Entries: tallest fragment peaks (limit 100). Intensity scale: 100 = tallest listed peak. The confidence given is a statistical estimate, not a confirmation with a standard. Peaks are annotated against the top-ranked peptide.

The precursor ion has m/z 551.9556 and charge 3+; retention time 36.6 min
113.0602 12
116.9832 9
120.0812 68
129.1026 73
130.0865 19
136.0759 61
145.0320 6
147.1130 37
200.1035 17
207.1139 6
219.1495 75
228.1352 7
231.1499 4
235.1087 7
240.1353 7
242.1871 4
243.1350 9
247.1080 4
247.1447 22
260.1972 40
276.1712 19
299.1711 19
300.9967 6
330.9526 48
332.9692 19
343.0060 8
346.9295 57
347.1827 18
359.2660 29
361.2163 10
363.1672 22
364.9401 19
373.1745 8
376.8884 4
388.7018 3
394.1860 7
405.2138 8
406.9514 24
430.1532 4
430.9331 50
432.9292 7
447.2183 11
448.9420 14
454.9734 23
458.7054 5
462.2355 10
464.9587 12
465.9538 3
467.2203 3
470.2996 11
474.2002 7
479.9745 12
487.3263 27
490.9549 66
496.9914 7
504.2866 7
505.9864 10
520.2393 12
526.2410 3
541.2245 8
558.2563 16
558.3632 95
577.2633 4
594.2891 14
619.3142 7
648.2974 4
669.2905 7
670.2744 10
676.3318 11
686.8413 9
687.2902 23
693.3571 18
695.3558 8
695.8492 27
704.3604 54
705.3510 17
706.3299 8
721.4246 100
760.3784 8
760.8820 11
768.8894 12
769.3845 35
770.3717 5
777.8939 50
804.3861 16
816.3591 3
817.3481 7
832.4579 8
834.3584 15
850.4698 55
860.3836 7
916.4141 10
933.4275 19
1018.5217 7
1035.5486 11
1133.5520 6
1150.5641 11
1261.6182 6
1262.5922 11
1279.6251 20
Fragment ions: imm F (120.0812), y_1-H2O (129.1026), y_1-NH3 (130.0865), imm Y (136.0759), y_1 (147.1130), int(AQ) (200.1035), int(YA-CO) (207.1139), a_2 (219.1495), int(QV) (228.1352), int(YA) (235.1087), y_2-H2O (242.1871), b_2 (247.1447), y_2 (260.1972), int(FK) (276.1712), int(AQV) (299.1711), y_3 (359.2660), y_6++ (361.2163), int(YAQ) (363.1672), int(KED) (373.1745), b_7-NH3++ (394.1860), int(FKE) (405.2138), b_8-NH3++ (458.7054), int(YAQV) (462.2355), b_8++ (467.2203), y_4-NH3 (470.2996), y_4 (487.3263), b_4 (504.2866), int(FKED) (520.2393), y_5 (558.3632), b_5 (619.3142), b_11++ (648.2974), b_6 (676.3318), y_12-H2O++ (695.3558), y_12-NH3++ (695.8492), y_12++ (704.3604), y_6 (721.4246), y_13-H2O++ (768.8894), y_13-NH3++ (769.3845), y_13++ (777.8939), b_7 (804.3861), y_7-H2O (832.4579), y_7 (850.4698), b_8-NH3 (916.4141), b_8 (933.4275), y_9-NH3 (1018.5217), y_9 (1035.5486), y_10-NH3 (1133.5520), y_11-H2O (1261.6182), y_11-NH3 (1262.5922), y_11 (1279.6251)
Suggested sequence: VFKEDGQEYAQVIK 0.99
Theoretical neutral mass: 1652.8410 Da
Precursor error: +2.4 ppm
Intensity explained: 64%

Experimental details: The sample comes from Homo sapiens. These are HCD spectra.